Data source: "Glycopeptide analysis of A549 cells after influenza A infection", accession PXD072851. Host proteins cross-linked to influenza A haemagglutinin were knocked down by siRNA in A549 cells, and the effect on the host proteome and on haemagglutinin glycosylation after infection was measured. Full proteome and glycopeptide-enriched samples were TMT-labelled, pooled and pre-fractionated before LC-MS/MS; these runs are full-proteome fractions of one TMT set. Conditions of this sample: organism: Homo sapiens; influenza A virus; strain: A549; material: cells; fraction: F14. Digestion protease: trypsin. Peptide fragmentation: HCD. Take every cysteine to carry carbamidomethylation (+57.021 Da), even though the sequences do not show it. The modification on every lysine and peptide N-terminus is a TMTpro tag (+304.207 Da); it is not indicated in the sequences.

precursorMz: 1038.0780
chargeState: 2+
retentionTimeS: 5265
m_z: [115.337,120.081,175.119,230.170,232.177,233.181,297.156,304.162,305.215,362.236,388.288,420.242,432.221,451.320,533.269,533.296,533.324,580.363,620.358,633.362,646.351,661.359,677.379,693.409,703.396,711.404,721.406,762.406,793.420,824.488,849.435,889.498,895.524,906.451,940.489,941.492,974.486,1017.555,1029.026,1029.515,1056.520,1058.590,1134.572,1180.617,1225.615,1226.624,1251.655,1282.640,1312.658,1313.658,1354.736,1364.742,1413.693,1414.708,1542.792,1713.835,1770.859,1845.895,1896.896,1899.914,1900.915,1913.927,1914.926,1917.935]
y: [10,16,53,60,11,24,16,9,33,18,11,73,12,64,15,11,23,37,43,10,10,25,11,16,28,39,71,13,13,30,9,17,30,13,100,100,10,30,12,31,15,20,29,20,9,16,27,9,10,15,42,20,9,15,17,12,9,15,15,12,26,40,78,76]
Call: DLSTPAQYALMEK
How sure: probable, 90%
PTMs: only the fixed ones
Molecular formula: C80[13C]14H153N17[15N]4O28S
Share of listed intensity explained: 40%
Cleavages seen: 11 of 12
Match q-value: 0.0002
Source protein: Ras-related protein Rab-34 (RAB34, Q9BZG1)
Position in protein: 169-181
Protein's organism: Homo sapiens
Peak annotations:
ion	m/z
y(1)	451.32
y(2)	580.36
y(3)	711.40
y(4)	824.49
y(5)	895.52
y(6)	1058.59
y(9)	1354.74
b(1)	420.24
b(2)	533.32
b(3)	620.36
b(4)	721.41
b(6)	889.50
b(7)	1017.56
b(8)	1180.62
b(9)	1251.66
b(10)	1364.74
b(4)-H2O	703.40
a(4)	693.41
internal-PAQ	297.16
whole tag	305.22
Likely interfering peptide: GGNQTSGIDFFITQER (2+), giving y(1) 175.12, y(2) 304.16, y(3) 432.22, y(4) 533.27, y(5) 646.35, b(4) 661.36, b(5) 762.41, y(6) 793.42, b(6) 849.44, y(7) 940.49, b(9) 1134.57, y(10) 1225.62, y(11) 1312.66, y(12) 1413.69